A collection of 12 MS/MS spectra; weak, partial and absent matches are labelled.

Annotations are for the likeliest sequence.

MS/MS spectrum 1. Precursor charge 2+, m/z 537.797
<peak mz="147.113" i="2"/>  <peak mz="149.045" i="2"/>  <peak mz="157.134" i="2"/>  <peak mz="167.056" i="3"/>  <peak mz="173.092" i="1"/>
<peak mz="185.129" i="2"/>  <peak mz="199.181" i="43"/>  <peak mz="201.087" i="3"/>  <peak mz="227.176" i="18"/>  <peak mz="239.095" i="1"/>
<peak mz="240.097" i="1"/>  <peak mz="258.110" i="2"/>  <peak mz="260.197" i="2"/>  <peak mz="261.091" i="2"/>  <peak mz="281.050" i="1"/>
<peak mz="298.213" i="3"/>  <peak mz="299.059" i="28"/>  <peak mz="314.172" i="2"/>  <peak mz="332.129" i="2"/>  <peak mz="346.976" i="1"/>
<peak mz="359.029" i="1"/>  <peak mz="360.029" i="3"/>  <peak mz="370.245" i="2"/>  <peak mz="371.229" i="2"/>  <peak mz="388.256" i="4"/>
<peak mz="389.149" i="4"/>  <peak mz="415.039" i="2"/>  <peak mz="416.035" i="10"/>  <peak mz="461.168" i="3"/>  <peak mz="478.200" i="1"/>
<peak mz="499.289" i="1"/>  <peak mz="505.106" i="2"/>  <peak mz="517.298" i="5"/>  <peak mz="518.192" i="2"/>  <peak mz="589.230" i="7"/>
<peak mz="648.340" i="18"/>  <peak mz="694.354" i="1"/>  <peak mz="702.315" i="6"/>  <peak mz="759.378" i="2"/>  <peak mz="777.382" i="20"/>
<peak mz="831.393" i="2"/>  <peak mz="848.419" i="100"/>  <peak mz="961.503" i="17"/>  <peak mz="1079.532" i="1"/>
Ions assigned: y7+ (848.419), a2+ (199.181), y6+ (777.382), b2+ (227.176), y5+ (648.340), y8+ (961.503), y4+ (517.298), int(MEQ) (389.149), y3+ (388.256), int(AEME) (461.168), int(AE) (201.087), b3+ (298.213), y3-NH3+ (371.229), y2+ (260.197), y6-H2O+ (759.378), int(AEM) (332.129), int(LA-CO) (157.134), int(EM) (261.091), y3-H2O+ (370.245), int(LA) (185.129), int(EQ) (258.110), y1+ (147.113), int(EMEQ) (518.192), y7-NH3+ (831.393), int(LAE) (314.172), int(EQ-H2O) (240.097), y4-H2O+ (499.289), int(AE-CO) (173.092)
Best hit: LLAEMEQIK
Certainty: 0.99
Theoretical neutral mass: 1073.5791 Da
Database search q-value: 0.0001
From protein: Gamma-taxilin (LOC113499300, A0A7E5W4D6)
Protein positions: 239-247
Neutral mass: 1073.579 Da
Order not fixed by the main ion series: none

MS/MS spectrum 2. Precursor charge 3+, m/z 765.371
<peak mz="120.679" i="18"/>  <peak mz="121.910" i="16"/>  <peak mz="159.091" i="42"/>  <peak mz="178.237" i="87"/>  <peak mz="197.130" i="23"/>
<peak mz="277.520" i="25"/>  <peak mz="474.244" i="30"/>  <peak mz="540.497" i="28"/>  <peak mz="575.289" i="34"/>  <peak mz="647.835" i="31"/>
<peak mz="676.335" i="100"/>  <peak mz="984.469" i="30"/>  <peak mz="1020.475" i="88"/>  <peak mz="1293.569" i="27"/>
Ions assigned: y6+ (676.335), y9+ (1020.475), imm(W) (159.091), y5+ (575.289), y4+ (474.244)
Best hit: ELGMGQFGVVQQGTWTTGNQR
Certainty: 0.60
Neutral mass: 2293.091 Da

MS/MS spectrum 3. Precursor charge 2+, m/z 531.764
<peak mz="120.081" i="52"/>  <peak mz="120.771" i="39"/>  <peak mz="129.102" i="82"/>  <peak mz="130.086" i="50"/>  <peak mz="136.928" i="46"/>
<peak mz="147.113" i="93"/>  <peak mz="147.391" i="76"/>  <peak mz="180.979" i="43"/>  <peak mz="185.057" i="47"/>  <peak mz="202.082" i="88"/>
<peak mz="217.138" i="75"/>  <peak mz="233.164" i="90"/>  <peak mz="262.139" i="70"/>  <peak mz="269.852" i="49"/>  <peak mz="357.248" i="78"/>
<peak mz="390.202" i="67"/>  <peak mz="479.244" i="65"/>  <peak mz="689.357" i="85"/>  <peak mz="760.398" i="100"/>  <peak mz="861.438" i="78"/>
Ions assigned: y6+ (760.398), y1+ (147.113), b2+ (202.082), y5+ (689.357), y1-H2O+ (129.102), y7+ (861.438), y2+ (262.139), y8-H2O++ (479.244), y1-NH3+ (130.086), b2-NH3+ (185.057)
Best hit: SNTAQWLDK
Certainty: 0.99
Theoretical neutral mass: 1061.5142 Da
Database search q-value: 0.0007
Neutral mass: 1061.513 Da
Order not fixed by the main ion series: S1-N2, Q5-L7

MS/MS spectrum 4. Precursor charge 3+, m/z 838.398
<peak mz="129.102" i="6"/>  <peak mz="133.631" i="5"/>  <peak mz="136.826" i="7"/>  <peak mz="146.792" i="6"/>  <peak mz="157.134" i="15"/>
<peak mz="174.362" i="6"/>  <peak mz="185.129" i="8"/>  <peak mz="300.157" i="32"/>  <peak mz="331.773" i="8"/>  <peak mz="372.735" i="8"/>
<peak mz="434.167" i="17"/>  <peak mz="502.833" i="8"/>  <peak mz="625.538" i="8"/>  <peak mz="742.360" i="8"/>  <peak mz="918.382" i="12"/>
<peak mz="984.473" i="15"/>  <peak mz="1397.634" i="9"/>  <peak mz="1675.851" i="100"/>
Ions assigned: b3+ (300.157), y3+ (434.167), a2+ (157.134), y18-H2O++ (984.473), y8+ (918.382), b2+ (185.129)
Best hit: ALDIDDKAETTTHALADNALHYD
Certainty: 0.60
Neutral mass: 2512.172 Da

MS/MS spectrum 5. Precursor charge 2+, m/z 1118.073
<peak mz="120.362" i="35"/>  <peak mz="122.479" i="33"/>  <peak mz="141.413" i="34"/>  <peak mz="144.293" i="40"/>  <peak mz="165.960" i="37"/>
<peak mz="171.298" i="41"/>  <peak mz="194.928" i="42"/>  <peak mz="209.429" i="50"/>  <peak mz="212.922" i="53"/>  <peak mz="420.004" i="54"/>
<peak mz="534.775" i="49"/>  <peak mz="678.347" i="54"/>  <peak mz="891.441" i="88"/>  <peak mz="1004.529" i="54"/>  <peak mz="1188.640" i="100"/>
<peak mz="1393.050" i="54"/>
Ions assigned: y11+ (1188.640), y8+ (891.441), y9+ (1004.529)
Best hit: VDEAYLNEILALGTQIDTEK
Certainty: 0.60
Neutral mass: 2234.131 Da

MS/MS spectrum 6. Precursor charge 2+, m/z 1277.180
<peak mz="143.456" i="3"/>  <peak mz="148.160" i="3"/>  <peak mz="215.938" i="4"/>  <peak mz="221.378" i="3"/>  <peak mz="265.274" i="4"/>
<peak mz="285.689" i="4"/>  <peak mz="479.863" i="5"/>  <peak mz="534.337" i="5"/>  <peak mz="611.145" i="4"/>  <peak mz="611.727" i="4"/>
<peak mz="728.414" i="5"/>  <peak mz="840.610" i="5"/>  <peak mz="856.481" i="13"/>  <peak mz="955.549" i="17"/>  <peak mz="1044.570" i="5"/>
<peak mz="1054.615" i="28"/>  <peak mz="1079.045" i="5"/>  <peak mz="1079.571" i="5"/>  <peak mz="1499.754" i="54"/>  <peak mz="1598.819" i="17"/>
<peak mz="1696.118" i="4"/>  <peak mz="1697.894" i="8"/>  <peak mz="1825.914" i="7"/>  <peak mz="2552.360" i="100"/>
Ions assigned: y13+ (1499.754), b10+ (1054.615), b9+ (955.549), y14+ (1598.819), b8+ (856.481), y15+ (1697.894), b5+ (534.337), y19++ (1079.045), b7+ (728.414), y9+ (1044.570)
Best hit: IGLIHGHQVVPWGDEESLALVQR
Certainty: 0.90
Theoretical neutral mass: 2552.3500 Da
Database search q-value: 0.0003
From protein: Vacuolar protein sorting-associated protein 29 (LOC113502938, A0A7E5WIH7)
Protein positions: 82-104
Neutral mass: 2552.345 Da
Order not fixed by the main ion series: I1-I4, G6-H7, P11-D14, E15-R23

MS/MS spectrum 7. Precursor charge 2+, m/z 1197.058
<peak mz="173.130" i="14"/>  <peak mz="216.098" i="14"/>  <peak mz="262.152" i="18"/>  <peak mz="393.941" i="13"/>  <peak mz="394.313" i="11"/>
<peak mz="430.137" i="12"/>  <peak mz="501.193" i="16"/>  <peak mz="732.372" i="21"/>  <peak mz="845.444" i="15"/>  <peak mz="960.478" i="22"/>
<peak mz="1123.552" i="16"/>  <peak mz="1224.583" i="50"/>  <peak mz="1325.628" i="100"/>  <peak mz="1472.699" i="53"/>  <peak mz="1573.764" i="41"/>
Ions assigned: y11+ (1325.628), y12+ (1472.699), y10+ (1224.583), y13+ (1573.764), y8+ (960.478), y6+ (732.372), y2+ (262.152), y9+ (1123.552), y7+ (845.444), a2+ (173.130), int(TN) (216.098)
Best hit: SLTNTSDTTFTTYDINLNESR
Certainty: 0.90
Theoretical neutral mass: 2392.1030 Da
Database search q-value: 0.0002
From protein: Uncharacterized protein LOC113497037 (LOC113497037, A0A7E5VVA6)
Protein positions: 359-379
Neutral mass: 2392.101 Da
Order not fixed by the main ion series: S1-T8, N16-E19, S20-R21

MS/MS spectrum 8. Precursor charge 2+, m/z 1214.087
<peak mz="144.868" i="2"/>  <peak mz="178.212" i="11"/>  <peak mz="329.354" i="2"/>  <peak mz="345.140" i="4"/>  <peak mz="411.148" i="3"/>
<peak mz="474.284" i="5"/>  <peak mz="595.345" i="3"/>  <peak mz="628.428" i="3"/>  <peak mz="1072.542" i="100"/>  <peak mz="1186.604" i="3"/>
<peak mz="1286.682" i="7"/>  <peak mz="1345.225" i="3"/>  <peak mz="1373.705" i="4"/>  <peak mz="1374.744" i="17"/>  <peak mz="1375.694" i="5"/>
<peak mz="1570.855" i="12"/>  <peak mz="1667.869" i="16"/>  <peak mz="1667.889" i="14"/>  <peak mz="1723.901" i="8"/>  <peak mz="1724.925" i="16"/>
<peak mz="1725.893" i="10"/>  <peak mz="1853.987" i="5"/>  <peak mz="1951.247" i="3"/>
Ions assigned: y9+ (1072.542), y16+ (1723.901), y11+ (1286.682), y3+ (474.284), y12+ (1373.705), b3+ (345.140), int(PPVSTI) (595.345)
Best hit: TNEETEGPPVSTIPGTVEDWLR
Certainty: 0.90
Theoretical neutral mass: 2426.1601 Da
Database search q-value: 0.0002
From protein: Venom dipeptidyl peptidase 4 (LOC113501552, A0A7E5WD01)
Protein positions: 699-720
Neutral mass: 2426.159 Da
Order not fixed by the main ion series: T1-E3, E4-E6, G7-V10, T12-I13, P14-D19, W20-R22

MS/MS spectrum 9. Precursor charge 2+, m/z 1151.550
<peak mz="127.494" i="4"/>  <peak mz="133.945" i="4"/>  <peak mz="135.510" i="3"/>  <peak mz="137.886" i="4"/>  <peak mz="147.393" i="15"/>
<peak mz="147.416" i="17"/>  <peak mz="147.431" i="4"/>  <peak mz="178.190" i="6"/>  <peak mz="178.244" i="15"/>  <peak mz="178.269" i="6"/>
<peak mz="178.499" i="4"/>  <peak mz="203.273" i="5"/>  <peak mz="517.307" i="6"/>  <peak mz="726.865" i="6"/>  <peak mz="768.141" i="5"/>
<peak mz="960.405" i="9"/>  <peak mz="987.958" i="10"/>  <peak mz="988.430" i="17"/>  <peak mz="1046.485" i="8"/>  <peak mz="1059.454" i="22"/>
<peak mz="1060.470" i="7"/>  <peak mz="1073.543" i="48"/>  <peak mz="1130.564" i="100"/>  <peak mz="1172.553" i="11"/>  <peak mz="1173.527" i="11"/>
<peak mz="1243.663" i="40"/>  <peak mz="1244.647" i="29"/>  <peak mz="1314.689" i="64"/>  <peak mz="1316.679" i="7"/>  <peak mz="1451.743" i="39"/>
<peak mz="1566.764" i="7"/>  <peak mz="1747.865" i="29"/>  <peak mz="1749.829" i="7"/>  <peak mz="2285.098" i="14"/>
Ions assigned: y11+ (1130.564), y13+ (1314.689), y10+ (1073.543), y12+ (1243.663), y14+ (1451.743), b9+ (1059.454), b8+ (988.430), b10+ (1172.553), y18++ (987.958), y15+ (1566.764), y5+ (517.307)
Best hit: VIDC(cam)TFDHALGPC(cam)GLEGALTR
Certainty: 0.90
Theoretical neutral mass: 2301.0882 Da
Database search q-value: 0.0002
From protein: glutamate synthase (NADH) (LOC113502498, A0A7E5WIC2)
Protein positions: 599-619
Neutral mass: 2301.085 Da
Order not fixed by the main ion series: V1-D3, C4-F6, P12-E16, G17-R21

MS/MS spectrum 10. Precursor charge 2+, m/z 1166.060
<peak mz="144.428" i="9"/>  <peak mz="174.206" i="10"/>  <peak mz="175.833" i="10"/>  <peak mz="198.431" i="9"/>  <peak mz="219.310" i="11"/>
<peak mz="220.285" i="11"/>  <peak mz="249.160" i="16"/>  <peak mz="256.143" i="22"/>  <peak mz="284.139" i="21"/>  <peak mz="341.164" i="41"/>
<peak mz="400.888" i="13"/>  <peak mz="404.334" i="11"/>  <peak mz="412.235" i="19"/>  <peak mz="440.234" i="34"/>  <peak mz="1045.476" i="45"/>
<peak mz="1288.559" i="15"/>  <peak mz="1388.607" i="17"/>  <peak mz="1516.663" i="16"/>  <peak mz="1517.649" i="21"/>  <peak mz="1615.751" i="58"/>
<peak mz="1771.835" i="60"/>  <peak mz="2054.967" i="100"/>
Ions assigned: y17+ (2054.967), y15+ (1771.835), y13+ (1615.751), y8+ (1045.476), int(PWG) (341.164), int(PW-CO) (256.143), int(PW) (284.139), y12+ (1516.663), a2+ (249.160), y10+ (1288.559)
Best hit: LYPWGVVEVENPEHC(cam)DFIK
Certainty: 0.90
Theoretical neutral mass: 2330.1042 Da
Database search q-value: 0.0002
Neutral mass: 2330.105 Da
Order not fixed by the main ion series: L1-Y2, P3-W4, G5-V6, E8-V9, E10-N11, P12-K19

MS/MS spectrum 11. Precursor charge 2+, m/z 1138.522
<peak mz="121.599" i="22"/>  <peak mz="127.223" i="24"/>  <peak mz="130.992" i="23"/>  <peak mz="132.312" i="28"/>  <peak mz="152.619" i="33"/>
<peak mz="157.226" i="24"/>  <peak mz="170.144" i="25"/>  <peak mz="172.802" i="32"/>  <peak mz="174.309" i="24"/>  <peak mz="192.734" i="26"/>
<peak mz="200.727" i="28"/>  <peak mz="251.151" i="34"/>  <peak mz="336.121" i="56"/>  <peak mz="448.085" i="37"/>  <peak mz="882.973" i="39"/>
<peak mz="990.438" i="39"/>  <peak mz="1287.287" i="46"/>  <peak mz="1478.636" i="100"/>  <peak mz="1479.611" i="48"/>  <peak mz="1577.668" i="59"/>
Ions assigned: y12+ (1478.636), y13+ (1577.668), b3+ (336.121), y7+ (990.438)
Best hit: YGDILHVTNASDDEWWQAR
Certainty: 0.60
Neutral mass: 2275.029 Da

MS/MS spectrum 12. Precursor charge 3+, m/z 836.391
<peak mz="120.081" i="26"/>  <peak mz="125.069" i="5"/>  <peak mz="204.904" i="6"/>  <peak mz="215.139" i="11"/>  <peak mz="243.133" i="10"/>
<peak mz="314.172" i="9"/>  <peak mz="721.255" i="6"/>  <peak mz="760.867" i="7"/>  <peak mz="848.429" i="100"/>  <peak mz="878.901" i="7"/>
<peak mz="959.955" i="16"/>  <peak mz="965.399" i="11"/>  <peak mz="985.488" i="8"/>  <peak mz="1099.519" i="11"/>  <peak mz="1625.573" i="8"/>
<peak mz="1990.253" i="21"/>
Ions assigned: y7+ (848.429), imm(F) (120.081), y9+ (1099.519), a2+ (215.139), b2+ (243.133), b3+ (314.172), y8+ (985.488), b15++ (878.901)
Best hit: ELAFQYAEDNNLNHPFDVNTR
Certainty: 0.90
Theoretical neutral mass: 2506.1513 Da
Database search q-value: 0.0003
From protein: Uncharacterized protein LOC113493190 (LOC113493190, A0A7E5VEZ4)
Protein positions: 102-122
Neutral mass: 2506.151 Da
Order not fixed by the main ion series: E1-L2, F4-L12, F16-R21

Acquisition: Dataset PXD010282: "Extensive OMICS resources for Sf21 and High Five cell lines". The study covers Spodoptera frugiperda and Trichoplusia ni. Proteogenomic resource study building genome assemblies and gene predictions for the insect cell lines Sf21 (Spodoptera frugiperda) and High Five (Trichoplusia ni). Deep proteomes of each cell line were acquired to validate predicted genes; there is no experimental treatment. Proteolytic enzyme: trypsin. The peak lists were processed by MaxQuant, which moves fragments of known charge to their 1+ m/z.